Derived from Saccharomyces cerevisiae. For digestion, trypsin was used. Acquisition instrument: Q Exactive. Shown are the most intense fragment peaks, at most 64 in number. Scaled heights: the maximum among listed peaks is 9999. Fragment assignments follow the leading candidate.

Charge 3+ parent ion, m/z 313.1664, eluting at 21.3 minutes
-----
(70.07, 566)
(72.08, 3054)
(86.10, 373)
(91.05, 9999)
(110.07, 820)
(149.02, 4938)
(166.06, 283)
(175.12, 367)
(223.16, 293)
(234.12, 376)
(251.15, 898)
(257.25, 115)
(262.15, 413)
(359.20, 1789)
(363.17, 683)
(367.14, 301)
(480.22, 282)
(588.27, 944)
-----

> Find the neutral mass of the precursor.
(m/z − 1.00728) × 3 = 936.477 Da.

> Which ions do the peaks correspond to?
175.12 (y1 +R); 262.15 (y2 +S); 359.20 (y3 +P); 588.27 (y5 +ND); 363.17 (y6^2 +H); 367.14 (internal-HND); 480.22 (internal-LHND); 70.07 (immonium P); 72.08 (immonium V); 86.10 (immonium L/I); 110.07 (immonium H)

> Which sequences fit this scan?
VLHNDPSR
How sure: near certain, 99%

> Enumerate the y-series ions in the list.
y1, y2, y3, y5 and y6.

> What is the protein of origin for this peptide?
Actin-related protein 2 (ARP2, P32381), residues 328 to 335.

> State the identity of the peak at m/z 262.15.
Ion y2 is the peak at m/z 262.15: the last 2 residues (SR), charge 1+.